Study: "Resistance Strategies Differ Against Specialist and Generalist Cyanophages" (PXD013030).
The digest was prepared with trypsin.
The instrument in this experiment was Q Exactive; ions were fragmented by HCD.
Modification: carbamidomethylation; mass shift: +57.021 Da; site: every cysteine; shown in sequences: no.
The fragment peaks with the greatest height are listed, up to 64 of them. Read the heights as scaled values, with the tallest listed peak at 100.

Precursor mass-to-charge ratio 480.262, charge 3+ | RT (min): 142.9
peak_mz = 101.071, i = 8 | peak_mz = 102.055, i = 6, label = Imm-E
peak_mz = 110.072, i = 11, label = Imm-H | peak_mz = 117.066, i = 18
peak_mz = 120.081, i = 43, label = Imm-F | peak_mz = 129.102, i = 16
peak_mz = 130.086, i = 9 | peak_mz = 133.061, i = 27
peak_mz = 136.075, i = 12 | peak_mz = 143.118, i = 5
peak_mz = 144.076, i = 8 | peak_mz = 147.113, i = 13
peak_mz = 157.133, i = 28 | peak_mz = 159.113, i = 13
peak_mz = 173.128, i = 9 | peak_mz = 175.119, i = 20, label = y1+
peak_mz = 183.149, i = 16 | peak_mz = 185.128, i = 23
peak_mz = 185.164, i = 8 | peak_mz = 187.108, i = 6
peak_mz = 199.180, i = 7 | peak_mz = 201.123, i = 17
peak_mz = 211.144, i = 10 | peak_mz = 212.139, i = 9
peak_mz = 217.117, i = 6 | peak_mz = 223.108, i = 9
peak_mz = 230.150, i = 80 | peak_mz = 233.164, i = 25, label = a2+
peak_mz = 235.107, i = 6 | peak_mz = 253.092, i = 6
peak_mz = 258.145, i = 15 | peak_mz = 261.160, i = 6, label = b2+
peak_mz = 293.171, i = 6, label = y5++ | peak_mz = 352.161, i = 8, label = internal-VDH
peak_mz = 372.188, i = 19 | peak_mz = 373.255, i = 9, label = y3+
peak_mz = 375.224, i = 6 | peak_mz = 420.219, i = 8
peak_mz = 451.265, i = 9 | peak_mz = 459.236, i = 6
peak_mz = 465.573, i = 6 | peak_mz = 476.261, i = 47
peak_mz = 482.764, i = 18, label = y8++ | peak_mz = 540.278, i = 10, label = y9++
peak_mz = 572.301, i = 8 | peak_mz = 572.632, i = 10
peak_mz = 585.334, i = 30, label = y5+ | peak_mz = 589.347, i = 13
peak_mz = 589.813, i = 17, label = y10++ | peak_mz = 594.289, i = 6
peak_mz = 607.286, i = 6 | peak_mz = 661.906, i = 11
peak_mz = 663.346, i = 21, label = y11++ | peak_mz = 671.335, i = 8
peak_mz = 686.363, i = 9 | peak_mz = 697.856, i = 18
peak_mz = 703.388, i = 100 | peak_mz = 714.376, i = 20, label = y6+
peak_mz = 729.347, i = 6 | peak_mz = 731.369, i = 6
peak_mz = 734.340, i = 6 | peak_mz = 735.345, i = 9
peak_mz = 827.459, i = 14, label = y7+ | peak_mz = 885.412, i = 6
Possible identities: {"LFVDHLEPDVVR": "firm"}
Mods: none | Molecular formula: C66H103N17O19 | Calculated monoisotopic mass: 1437.7616 Da | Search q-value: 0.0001 | Observed mass: 1437.764 Da | Residues the ladder does not order: P8-D9